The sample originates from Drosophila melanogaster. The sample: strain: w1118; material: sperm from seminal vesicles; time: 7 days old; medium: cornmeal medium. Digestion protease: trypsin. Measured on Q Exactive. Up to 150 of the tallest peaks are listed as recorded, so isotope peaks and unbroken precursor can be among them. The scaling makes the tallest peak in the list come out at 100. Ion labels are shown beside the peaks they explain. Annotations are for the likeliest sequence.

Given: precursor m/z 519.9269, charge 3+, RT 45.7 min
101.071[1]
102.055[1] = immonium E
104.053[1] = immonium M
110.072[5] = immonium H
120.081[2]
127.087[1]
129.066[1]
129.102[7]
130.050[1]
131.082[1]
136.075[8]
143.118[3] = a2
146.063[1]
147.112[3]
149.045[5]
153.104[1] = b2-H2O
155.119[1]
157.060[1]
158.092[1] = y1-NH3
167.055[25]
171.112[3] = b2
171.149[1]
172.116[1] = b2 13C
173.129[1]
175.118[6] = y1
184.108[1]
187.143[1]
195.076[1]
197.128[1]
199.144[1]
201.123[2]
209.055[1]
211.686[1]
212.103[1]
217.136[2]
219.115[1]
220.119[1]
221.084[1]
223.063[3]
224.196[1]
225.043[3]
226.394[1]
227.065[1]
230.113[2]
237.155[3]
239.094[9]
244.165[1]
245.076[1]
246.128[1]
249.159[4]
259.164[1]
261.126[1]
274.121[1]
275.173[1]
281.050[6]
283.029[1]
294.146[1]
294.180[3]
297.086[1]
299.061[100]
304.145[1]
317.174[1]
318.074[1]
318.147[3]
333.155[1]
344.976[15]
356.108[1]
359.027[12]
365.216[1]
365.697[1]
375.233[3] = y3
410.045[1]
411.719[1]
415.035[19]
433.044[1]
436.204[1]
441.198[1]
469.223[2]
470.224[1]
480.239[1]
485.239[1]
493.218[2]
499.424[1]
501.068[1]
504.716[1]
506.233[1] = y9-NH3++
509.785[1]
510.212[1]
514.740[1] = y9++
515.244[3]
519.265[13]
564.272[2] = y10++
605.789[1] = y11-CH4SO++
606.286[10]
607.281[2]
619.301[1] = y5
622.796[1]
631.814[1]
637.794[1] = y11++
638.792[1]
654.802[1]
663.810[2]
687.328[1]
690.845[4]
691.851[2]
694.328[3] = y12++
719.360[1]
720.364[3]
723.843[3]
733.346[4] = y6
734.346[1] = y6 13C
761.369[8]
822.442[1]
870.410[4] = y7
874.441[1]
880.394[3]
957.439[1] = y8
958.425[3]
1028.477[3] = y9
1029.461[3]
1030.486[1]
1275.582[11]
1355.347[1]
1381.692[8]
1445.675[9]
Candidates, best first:
- IGIM[+15.9949]VASHNEDTVR	highly likely, 90%
PTMs: oxidation on M4; Formula: C64H108N20O23S; Matched intensity: 11%; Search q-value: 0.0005; Protein: Proline dehydrogenase 1, mitochondrial (slgA, Q04499); Position in protein: 566-579; Species: Drosophila melanogaster; Observed mass: 1556.759 Da; Order not fixed by the main ion series: I1-G2, E10-D11, T12-V13